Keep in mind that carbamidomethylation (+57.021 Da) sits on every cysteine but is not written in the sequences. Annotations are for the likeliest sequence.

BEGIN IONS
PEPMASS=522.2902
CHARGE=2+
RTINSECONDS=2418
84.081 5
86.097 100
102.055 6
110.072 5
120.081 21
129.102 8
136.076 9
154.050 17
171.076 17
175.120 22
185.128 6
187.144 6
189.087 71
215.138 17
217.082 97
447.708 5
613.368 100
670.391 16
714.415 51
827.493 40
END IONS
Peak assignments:
| m/z | ion |
|---|---|
| 86.097 | Imm-L/I |
| 102.055 | Imm-E |
| 175.120 | y_1 |
| 187.144 | int IT-28 |
| 189.087 | a_2 |
| 215.138 | int IT |
| 217.082 | b_2 |
| 613.368 | y_5 |
| 714.415 | y_6 |
| 827.493 | y_7 |
Rank 1: SEITPELVR - firm, 99%
Monoisotopic mass: 1042.5659 Da
Precursor mass error: -0.0 ppm
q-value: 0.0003

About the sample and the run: The sample was obtained from Microbacterium sp. Recorded for this sample: strain: HG3. Digestion enzyme: trypsin. The mass spectrometer used for acquisition was Q Exactive HF.